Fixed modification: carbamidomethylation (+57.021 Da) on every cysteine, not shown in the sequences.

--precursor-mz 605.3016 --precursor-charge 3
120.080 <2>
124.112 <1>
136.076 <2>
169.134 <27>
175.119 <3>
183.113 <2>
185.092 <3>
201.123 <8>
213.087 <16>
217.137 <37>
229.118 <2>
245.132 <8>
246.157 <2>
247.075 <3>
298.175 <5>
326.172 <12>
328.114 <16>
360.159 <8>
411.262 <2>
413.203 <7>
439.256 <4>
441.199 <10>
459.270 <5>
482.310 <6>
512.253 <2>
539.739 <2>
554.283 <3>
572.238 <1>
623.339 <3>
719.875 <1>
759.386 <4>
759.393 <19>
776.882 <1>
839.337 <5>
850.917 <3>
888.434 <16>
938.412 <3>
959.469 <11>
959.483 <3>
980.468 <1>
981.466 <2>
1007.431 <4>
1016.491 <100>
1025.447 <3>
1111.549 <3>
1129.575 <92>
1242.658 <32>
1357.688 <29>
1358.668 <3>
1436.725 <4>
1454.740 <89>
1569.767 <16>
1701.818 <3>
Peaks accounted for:
ion	m/z
y1	175.119
y2	246.157
y4	459.270
y6	759.393
y7	888.434
y8	959.469
y9	1016.491
y10	1129.575
y11	1242.658
y12	1357.688
y13	1454.740
y14	1569.767
b2	245.132
b3	360.159
b5	572.238
y13-H2O	1436.725
y14-NH3++	776.882
a2	217.137
int DP-CO	185.092
int N(+0.98)I-CO	201.123
int DP	213.087
int N(+0.98)I	229.118
int MD	247.075
int PN(+0.98)I	326.172
int DPN(+0.98)	328.114
int PN(+0.98)II	439.256
int DPN(+0.98)I	441.199
immonium Y	136.076
Top candidate: IMDPN(+0.98)IIGAEHYNVAR
Probability correct: 98%
Modified residues: deamidation on N5
Elemental formula: C79H124N22O25S
Bond coverage: 12 of 15

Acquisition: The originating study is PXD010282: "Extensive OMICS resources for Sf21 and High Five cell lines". The study's record names Spodoptera frugiperda and Trichoplusia ni. Experimental condition: strain: High Five; material: cells; extract: tryptic peptides, high pH reversed-phase prefractionated; method: MaxQuant Andromeda peak list, HCD FTMS. The enzyme used for digestion was trypsin. Note that fragments of known charge are reported as if singly charged.